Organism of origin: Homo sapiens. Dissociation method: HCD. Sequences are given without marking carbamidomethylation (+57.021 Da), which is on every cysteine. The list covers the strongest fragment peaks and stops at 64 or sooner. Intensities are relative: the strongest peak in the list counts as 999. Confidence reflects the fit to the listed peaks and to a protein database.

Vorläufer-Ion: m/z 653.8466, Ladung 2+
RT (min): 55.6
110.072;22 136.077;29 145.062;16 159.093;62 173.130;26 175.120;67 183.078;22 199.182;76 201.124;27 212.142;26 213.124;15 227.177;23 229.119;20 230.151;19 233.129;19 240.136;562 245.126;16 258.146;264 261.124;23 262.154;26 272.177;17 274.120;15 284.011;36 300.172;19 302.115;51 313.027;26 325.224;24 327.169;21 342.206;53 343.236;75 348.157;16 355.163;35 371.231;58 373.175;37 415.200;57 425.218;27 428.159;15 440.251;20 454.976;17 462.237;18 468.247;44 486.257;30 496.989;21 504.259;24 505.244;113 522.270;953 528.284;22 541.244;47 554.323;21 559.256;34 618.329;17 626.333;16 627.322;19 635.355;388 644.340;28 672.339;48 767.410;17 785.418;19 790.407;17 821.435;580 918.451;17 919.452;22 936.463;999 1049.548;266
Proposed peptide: GSLIDWLPYSR - 99%
Modified residues: none
Mass error: +5.3 ppm
Share of listed intensity explained: 91%
Labelled peaks:
110.072;22[n/a] 136.077;29[immonium Y] 145.062;16[b2+] 159.093;62[immonium W] 173.130;26[internal-SL-CO] 175.120;67[y1+] 183.078;22[n/a] 199.182;76[internal-LI-CO] 201.124;27[internal-SL] 212.142;26[n/a] 213.124;15[n/a] 227.177;23[internal-LI] 229.119;20[internal-ID] 230.151;19[a3+] 233.129;19[internal-PY-CO] 240.136;562[b3-H2O+] 245.126;16[y2-NH3+] 258.146;264[b3+] 261.124;23[internal-PY] 262.154;26[y2+] 272.177;17[internal-WL-CO] 274.120;15[internal-DW-CO] 284.011;36[n/a] 300.172;19[internal-WL] 302.115;51[internal-DW] 313.027;26[n/a] 325.224;24[n/a] 327.169;21[n/a] 342.206;53[internal-LID] 343.236;75[a4+] 348.157;16[internal-PYS] 355.163;35[n/a] 371.231;58[b4+] 373.175;37[n/a] 415.200;57[internal-IDW] 425.218;27[y3+] 428.159;15[n/a] 440.251;20[n/a] 454.976;17[n/a] 462.237;18[n/a] 468.247;44[b5-H2O+] 486.257;30[b5+] 496.989;21[n/a] 504.259;24[y4-H2O+] 505.244;113[y4-NH3+] 522.270;953[y4+] 528.284;22[internal-LIDW] 541.244;47[n/a] 554.323;21[n/a] 559.256;34[n/a] 618.329;17[y5-NH3+] 626.333;16[n/a] 627.322;19[n/a] 635.355;388[y5+] 644.340;28[a6+] 672.339;48[b6+] 767.410;17[b7-H2O+] 785.418;19[b7+] 790.407;17[n/a] 821.435;580[y6+] 918.451;17[y7-H2O+] 919.452;22[n/a] 936.463;999[y7+] 1049.548;266[y8+]